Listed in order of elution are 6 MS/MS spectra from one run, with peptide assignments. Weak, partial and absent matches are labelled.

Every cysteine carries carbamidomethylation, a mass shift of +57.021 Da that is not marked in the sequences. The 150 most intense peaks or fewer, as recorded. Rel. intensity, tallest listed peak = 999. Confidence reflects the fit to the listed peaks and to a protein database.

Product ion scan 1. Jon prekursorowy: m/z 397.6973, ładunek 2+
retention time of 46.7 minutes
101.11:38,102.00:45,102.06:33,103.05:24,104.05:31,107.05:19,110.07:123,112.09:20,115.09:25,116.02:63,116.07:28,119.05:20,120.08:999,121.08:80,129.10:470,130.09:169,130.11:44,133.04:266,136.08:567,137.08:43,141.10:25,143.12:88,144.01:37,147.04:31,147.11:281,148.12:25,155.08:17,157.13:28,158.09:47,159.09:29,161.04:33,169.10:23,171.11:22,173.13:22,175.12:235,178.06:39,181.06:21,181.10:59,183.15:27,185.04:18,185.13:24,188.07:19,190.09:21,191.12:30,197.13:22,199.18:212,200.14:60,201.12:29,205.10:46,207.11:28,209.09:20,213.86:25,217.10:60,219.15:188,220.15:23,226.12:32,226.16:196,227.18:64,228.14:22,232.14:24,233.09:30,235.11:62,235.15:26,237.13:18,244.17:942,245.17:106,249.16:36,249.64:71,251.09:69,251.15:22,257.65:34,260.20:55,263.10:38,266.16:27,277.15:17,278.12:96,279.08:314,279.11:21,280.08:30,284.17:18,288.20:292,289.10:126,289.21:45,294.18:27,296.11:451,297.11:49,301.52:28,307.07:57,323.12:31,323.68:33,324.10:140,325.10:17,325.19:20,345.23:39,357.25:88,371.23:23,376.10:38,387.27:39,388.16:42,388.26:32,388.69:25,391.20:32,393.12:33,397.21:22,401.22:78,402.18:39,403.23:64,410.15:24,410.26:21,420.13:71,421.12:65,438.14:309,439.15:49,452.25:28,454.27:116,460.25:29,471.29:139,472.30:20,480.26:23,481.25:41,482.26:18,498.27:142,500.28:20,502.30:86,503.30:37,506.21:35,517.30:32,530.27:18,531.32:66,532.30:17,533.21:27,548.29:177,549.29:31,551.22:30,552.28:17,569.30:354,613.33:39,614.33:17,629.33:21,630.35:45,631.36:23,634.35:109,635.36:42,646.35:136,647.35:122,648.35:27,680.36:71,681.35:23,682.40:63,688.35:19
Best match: GGYCLPK
Probability correct: 75%
Other candidates: something unlisted [25%]
Observed mass: 793.380 Da
Labelled peaks: [(101.11, "immonium K"), (129.10, "y1-H2O"), (130.09, "y1-NH3"), (130.11, "y1-H2O 13C"), (133.04, "immonium C(cam)"), (136.08, "immonium Y"), (137.08, "immonium Y 13C"), (147.11, "y1"), (148.12, "y1 13C"), (226.16, "y2-H2O"), (244.17, "y2"), (245.17, "y2 13C"), (278.12, "b3"), (357.25, "y3"), (388.69, "p-H2O++"), (420.13, "b4-H2O"), (438.14, "b4"), (439.15, "b4 13C"), (533.21, "b5-H2O"), (551.22, "b5")]

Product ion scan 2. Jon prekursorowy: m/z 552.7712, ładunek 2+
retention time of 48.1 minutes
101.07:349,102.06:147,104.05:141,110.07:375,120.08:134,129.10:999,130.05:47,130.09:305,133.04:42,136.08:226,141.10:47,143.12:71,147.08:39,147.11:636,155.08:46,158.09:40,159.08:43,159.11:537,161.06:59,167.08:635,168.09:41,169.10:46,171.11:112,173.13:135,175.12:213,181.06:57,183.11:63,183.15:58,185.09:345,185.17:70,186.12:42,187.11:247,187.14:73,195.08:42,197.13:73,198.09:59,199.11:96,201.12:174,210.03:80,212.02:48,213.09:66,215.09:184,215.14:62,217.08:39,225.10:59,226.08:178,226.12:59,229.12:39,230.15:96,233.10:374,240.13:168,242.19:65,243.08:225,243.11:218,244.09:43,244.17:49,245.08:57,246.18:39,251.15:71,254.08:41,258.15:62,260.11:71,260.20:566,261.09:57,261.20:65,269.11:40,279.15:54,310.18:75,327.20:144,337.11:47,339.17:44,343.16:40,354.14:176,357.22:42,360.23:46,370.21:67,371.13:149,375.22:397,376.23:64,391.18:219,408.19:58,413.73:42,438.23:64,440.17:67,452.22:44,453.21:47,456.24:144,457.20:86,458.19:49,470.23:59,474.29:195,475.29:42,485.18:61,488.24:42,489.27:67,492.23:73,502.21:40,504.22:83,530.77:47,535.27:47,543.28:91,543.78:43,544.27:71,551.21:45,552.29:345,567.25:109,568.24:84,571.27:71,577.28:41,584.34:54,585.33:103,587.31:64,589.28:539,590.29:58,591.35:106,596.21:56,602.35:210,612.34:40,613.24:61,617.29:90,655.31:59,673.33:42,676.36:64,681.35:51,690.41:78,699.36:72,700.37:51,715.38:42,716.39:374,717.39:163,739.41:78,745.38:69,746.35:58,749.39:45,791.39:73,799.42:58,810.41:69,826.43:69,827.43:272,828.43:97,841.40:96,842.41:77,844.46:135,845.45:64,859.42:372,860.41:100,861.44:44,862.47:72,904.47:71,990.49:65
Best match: EMQNQVDLK
Probability correct: 99%
Calculated monoisotopic mass: 1103.5281 Da
Precursor mass error: -0.2 ppm
Explained intensity: 35%
Observed mass: 1103.528 Da
Labelled peaks: [(101.07, "immonium Q"), (102.06, "a1"), (104.05, "immonium M"), (129.10, "y1-H2O"), (130.09, "y1-NH3"), (147.11, "y1"), (233.10, "a2"), (242.19, "y2-H2O"), (243.08, "b2-H2O"), (260.20, "y2"), (261.09, "b2"), (261.20, "y2 13C"), (343.16, "internal QVD"), (375.22, "y3"), (376.23, "y3 13C"), (413.73, "y7-H2O++"), (474.29, "y4"), (475.29, "y4 13C"), (485.18, "b4-H2O"), (502.21, "internal MQNQ"), (584.34, "y5-H2O"), (585.33, "y5-NH3"), (602.35, "y5"), (613.24, "b5-H2O"), (699.36, "y6-NH3"), (700.37, "y6-NH3 13C"), (716.39, "y6"), (717.39, "y6 13C"), (827.43, "y7-NH3"), (844.46, "y7"), (845.45, "y7 13C")]

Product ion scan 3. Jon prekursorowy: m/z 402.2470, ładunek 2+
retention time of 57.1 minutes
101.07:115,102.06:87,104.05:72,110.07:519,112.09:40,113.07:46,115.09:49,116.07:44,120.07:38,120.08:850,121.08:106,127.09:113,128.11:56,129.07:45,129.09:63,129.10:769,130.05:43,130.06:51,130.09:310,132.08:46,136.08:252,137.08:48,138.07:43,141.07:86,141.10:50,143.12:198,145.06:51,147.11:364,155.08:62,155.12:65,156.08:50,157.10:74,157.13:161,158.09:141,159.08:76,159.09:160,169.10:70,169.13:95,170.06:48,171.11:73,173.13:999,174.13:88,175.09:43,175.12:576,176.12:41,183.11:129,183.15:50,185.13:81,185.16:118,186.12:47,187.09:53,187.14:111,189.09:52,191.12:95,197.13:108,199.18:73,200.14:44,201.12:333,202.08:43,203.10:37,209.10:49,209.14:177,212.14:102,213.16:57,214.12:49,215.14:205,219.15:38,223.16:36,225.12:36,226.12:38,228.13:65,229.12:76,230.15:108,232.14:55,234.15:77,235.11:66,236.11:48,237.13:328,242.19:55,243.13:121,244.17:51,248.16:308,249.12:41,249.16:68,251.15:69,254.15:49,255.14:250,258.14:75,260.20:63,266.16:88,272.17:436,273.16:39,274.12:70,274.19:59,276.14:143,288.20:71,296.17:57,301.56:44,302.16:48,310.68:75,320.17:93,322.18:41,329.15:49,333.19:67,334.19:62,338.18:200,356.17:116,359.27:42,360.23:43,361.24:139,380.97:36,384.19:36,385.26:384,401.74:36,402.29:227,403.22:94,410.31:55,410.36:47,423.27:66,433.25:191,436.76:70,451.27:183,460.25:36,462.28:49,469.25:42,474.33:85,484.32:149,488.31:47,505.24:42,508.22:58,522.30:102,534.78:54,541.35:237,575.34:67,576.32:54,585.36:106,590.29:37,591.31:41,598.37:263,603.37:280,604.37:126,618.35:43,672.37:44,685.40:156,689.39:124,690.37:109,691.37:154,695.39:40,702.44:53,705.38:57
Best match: TVELLTK
Probability correct: 95%
Calculated monoisotopic mass: 802.4800 Da
Precursor mass error: -0.7 ppm
Explained intensity: 24%
Observed mass: 802.479 Da
Labelled peaks: [(102.06, "immonium E"), (129.10, "y1-H2O"), (130.09, "y1-NH3"), (147.11, "y1"), (173.13, "a2"), (174.13, "a2 13C"), (183.11, "b2-H2O"), (201.12, "b2"), (230.15, "y2-H2O"), (248.16, "y2"), (249.16, "y2 13C"), (361.24, "y3"), (474.33, "y4"), (585.36, "y5-H2O"), (603.37, "y5"), (702.44, "y6")]
Another precursor seems to contribute: HVTIASGGVIPR [z=3] - y1 175.12, b2 237.13, y2 272.17, b3 338.18, b4 451.27, y4 484.32, b5 522.30, y5 541.35, y6 598.37, y7 685.40

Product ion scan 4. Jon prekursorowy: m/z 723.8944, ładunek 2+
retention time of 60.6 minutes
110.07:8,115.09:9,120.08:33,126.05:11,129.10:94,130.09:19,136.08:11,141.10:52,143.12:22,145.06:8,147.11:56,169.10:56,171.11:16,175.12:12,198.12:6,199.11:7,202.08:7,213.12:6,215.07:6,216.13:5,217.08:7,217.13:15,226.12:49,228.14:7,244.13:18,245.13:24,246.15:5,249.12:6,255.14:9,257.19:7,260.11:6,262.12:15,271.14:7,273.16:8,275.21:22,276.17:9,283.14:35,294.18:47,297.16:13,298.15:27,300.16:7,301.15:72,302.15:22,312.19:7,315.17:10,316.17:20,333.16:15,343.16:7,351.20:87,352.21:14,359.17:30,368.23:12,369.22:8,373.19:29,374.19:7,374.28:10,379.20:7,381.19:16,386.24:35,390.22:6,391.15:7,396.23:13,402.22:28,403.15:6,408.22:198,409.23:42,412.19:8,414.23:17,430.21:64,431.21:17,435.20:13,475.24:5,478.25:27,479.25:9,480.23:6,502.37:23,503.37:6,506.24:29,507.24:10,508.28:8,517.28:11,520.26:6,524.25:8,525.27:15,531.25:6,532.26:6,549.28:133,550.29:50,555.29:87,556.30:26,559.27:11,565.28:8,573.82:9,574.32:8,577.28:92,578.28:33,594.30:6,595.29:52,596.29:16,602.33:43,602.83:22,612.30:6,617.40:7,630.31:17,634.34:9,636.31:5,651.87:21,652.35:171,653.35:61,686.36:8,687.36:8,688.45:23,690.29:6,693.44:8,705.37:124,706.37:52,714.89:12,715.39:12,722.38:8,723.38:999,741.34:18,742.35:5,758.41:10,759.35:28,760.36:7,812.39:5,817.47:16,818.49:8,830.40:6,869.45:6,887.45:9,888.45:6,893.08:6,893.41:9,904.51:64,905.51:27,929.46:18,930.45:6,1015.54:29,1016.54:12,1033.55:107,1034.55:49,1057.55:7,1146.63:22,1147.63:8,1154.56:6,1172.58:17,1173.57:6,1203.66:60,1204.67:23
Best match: no peptide assigned
Observed mass: 1445.774 Da

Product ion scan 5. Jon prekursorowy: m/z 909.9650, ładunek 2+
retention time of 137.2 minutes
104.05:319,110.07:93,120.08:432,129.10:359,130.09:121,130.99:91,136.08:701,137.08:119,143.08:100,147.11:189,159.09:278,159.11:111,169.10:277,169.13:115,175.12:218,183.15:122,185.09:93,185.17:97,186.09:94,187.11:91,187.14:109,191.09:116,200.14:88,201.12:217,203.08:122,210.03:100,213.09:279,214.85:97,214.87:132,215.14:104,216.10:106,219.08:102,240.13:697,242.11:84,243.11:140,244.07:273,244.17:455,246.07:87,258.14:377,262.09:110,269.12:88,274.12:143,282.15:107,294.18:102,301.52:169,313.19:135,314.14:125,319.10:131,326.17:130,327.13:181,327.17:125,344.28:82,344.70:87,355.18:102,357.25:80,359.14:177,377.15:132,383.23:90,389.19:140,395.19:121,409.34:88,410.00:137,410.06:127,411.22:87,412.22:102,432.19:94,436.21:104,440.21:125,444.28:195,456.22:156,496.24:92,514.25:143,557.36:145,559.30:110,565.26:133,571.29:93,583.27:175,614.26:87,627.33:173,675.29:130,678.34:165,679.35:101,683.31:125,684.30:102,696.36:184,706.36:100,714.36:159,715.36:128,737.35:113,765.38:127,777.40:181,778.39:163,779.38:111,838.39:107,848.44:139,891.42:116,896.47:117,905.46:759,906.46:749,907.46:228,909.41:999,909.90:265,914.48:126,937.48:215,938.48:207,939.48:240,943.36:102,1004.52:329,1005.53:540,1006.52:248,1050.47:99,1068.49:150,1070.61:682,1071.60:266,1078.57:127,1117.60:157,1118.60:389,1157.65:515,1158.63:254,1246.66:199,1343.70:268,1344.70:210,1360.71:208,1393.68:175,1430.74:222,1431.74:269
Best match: no peptide assigned
Observed mass: 1817.915 Da

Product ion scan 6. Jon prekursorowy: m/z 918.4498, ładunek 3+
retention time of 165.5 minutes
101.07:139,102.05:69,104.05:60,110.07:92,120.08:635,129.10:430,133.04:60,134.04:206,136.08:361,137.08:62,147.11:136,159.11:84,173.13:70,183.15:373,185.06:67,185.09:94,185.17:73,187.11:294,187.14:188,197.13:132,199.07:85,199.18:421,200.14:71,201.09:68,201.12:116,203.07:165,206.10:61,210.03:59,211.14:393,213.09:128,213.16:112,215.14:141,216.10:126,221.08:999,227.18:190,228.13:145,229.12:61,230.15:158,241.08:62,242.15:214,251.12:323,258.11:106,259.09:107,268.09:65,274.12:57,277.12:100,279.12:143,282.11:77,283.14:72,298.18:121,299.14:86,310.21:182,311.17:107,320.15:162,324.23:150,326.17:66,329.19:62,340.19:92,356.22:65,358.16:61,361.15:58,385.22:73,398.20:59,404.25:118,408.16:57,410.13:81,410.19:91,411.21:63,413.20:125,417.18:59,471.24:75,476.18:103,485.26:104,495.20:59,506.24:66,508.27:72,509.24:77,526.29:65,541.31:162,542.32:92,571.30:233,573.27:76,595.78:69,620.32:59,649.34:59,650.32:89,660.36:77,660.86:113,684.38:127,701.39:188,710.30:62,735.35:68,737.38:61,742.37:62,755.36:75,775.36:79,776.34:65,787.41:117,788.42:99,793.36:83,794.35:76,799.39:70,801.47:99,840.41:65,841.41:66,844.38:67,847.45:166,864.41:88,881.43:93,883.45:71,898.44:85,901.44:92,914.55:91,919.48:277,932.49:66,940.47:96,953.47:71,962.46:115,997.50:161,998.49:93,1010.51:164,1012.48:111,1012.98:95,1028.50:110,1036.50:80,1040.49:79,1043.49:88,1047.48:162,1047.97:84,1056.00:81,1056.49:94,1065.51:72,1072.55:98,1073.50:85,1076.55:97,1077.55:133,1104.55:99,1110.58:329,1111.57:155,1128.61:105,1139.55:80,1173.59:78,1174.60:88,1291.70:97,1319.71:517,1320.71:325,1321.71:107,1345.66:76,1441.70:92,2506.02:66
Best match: TKPLEANEGGLFSGLSCLDSPLFVSD
Probability correct: 90%
Calculated monoisotopic mass: 2752.3266 Da
Precursor mass error: +0.4 ppm
Explained intensity: 18%
Observed mass: 2752.328 Da
Labelled peaks: [(102.05, "immonium E"), (120.08, "immonium F"), (133.04, "immonium C(cam)"), (134.04, "y1"), (203.07, "y2-H2O"), (221.08, "y2"), (230.15, "b2"), (320.15, "y3"), (620.32, "b12-H2O++"), (737.38, "b7-NH3"), (881.43, "b17++"), (883.45, "b8"), (940.47, "b9"), (997.50, "b10"), (998.49, "b10 13C"), (1110.58, "b11")]

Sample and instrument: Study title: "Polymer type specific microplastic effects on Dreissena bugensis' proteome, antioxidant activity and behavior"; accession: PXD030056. The sample is from Dreissena rostriformis bugensis. Sample details: material: digestive gland. Peptides were produced with trypsin as the protease. Instrument = Q Exactive HF-X.